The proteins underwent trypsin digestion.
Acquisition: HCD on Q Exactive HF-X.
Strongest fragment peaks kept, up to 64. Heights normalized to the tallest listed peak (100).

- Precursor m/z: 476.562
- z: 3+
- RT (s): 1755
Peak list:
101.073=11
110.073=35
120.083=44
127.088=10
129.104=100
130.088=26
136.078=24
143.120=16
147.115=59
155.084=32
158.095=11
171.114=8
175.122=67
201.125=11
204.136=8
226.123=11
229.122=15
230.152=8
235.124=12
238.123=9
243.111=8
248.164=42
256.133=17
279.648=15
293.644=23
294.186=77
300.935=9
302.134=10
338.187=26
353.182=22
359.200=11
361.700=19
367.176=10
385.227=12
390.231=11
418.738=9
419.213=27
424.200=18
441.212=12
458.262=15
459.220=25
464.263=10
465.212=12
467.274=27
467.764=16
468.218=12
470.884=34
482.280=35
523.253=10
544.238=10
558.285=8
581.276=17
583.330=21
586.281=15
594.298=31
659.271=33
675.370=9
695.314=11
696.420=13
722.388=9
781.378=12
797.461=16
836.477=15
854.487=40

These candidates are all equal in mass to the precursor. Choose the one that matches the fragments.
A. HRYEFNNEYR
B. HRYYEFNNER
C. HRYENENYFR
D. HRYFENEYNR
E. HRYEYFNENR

Answer A: HRYEFNNEYR.

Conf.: 0.99
Fragment ions:
- 175.122: y1
- 338.187: y2
- 581.276: y4
- 695.314: y5
- 229.122: b3²⁺
- 586.281: b4
- 293.644: b4²⁺
- 367.176: b5²⁺
- 424.200: b6²⁺
- 158.095: y1-NH3
- 558.285: a4
- 470.884: p-NH3³⁺
- 110.073: imm(H)
- 120.083: imm(F)
- 136.078: imm(Y)